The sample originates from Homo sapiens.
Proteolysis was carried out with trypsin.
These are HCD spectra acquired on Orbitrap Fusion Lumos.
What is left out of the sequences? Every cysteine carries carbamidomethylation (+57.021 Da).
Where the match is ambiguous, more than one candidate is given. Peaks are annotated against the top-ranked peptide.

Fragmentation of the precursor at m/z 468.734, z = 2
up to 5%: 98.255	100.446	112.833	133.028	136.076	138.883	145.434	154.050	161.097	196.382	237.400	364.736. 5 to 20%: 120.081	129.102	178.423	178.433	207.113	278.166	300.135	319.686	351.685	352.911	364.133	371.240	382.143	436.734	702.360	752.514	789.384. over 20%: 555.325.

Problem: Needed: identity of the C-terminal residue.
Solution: R (arginine).

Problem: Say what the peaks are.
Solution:
Imm-F	120.081
a2	207.113
y5^2+	278.166
y6-64^2+	319.686
y6^2+	351.685
b3-18	364.133
y3	371.240
b3	382.143
prec-64^2+	436.734
y5	555.325
y6	702.360

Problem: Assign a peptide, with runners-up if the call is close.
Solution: FSM[Oxidation]PSPVR (prob. 0.99)

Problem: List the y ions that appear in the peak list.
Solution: y3, y5 and y6.

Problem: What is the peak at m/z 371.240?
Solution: Ion y3 is the peak at m/z 371.240: the last 3 residues (PVR), charge 1+.

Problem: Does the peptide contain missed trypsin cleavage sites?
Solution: Missed sites: 0.

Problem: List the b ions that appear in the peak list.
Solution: b3.